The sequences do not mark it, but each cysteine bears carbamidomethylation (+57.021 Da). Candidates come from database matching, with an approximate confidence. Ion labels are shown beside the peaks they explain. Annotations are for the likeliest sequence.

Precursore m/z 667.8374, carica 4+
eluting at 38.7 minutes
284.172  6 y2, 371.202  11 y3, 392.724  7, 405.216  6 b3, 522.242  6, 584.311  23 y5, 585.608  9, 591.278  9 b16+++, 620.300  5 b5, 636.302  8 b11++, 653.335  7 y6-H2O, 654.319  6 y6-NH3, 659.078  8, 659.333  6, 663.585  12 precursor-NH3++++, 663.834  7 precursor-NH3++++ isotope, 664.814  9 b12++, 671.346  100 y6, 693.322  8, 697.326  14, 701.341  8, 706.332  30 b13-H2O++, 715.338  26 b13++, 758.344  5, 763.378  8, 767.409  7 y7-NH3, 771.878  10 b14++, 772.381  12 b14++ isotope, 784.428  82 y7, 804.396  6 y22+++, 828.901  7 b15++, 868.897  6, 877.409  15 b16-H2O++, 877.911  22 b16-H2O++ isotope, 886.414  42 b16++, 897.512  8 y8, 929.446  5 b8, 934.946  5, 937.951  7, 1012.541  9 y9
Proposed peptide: EKFTNATHNLDGTLNDLLSNVSHK
Probability: 99%
Modifications: none; Calculated monoisotopic mass: 2667.3253 Da; Explained intensity: 84%; Bond coverage: 15 of 23; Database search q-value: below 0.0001; Observed mass: 2667.320 Da; Residues whose order the peaks leave open: E1-K2, T4-N5, A6-H8, N9-D11, N20-V21, H23-K24

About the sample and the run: The sample was taken from Flavobacterium sp. F52. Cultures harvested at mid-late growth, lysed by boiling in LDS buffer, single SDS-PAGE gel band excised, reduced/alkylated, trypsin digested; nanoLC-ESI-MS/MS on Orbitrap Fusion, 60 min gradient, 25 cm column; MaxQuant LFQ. Conditions of this sample: strain: DSM2064 (UW101); material: whole cells; medium: minimal A medium with xyloglucan. Digestion: trypsin. Which instrument? Orbitrap Fusion.